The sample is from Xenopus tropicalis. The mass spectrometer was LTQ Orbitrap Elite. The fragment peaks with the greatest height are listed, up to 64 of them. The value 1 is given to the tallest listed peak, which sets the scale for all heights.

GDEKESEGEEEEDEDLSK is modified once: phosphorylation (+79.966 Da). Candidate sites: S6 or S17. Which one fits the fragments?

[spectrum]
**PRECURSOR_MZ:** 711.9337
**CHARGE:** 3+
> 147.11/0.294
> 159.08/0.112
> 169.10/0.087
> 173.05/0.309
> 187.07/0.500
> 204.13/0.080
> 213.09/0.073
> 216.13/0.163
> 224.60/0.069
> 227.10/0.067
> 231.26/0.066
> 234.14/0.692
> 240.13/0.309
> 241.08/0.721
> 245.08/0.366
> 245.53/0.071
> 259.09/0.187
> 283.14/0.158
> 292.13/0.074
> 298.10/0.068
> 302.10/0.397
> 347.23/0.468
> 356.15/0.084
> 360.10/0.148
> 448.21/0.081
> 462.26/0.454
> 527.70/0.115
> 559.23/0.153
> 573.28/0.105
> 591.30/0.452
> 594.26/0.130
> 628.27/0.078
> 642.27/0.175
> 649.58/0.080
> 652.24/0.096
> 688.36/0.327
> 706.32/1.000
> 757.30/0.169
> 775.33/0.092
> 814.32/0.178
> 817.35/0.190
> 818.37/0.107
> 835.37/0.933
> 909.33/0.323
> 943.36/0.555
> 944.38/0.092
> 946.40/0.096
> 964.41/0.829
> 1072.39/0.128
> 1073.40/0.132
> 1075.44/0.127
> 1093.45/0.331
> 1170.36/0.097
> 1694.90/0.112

The assignment to S6 agrees with y6 at 706.32, y7 at 835.37 and y8 at 964.41, while the assignment to S17 does not. site: S6 | peptide: GDEKES[Phospho]EGEEEEDEDLSK.

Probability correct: 99%
Peak assignments: 147.11 = y1, 234.14 = y2, 347.23 = y3, 462.26 = y4, 591.30 = y5, 706.32 = y6, 835.37 = y7, 964.41 = y8, 1093.45 = y9, 173.05 = b2, 302.10 = b3, 559.23 = b5, 216.13 = y2-H2O, 573.28 = y5-H2O, 817.35 = y7-H2O, 946.40 = y8-H2O, 1075.44 = y9-H2O, 757.30 = b7-H3PO4, 814.32 = b8-H3PO4, 943.36 = b9-H3PO4, 1072.39 = b10-H3PO4, 159.08 = EG-CO internal, 187.07 = EG internal, 241.08 = EE-H2O internal, 245.08 = DE internal, 259.09 = EE internal, 360.10 = DED internal, 818.37 = y7-H2O isotope, 1073.40 = b10-H3PO4 isotope